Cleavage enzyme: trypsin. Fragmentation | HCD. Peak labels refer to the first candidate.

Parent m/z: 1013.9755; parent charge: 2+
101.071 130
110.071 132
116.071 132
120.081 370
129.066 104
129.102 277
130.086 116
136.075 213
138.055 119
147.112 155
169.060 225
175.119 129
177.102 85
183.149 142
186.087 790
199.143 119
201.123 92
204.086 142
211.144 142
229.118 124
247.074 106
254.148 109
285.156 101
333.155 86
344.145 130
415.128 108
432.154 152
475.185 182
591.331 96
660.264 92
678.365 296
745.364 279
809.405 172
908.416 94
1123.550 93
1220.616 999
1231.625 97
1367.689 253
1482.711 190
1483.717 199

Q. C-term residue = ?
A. It is lysine (K).

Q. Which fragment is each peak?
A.
mz,ion
147.112,y1
591.331,y5
678.365,y6
809.405,y7
1220.616,y11
1367.689,y12
1482.711,y13
186.087,b2
432.154,b4
660.264,b6
129.102,y1-H2O
130.086,y1-NH3
169.060,b2-NH3
415.128,b4-NH3
201.123,int(DL-CO)
229.118,int(DL)
247.074,int(MD)
344.145,int(DLD)
475.185,int(MDLD)
101.071,immonium Q
120.081,immonium F
1483.717,y13 isotope

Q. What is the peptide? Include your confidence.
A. GQMDLDFPSNLMSTETLK [99%]

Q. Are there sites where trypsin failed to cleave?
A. No site was missed.

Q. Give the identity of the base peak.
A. Assignment for m/z 1220.616: y11, i.e. the last 11 residues (PSNLMSTETLK), charge 1+.

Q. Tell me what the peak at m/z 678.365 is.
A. The annotation at m/z 678.365 is y6, which stands for the last 6 residues (STETLK), charge 1+.

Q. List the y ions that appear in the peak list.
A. y1, y5, y6, y7, y11, y12 and y13.